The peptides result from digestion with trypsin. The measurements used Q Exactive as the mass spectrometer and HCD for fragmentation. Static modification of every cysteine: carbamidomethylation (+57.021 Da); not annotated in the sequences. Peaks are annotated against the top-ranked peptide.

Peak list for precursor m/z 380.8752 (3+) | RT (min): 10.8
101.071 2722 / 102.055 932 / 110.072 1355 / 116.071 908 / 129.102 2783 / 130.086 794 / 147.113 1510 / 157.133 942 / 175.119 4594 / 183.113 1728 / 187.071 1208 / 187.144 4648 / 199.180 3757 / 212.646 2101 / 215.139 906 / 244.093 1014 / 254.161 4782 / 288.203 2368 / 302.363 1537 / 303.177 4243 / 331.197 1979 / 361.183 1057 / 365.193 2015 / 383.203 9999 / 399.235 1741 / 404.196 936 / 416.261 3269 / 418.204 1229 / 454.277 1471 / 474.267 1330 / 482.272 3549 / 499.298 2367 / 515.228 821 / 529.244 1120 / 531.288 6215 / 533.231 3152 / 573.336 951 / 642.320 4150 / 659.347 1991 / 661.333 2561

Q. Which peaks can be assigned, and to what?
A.
mz,ion
175.12,y1+ +R
288.20,y2+ +I
416.26,y3+ +Q
531.29,y4+ +D
659.35,y5+ +Q
254.16,b2+ +RP
383.20,b3+ +E
482.27,b4+ +V
399.24,y3-NH3+
642.32,y5-NH3+
365.19,b3-H2O+
418.20,b7-H2O++
454.28,a4+
244.09,int QD
101.07,imm(Q)
102.06,imm(E)

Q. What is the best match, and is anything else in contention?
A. RPEVQDQIR
Conf.: confident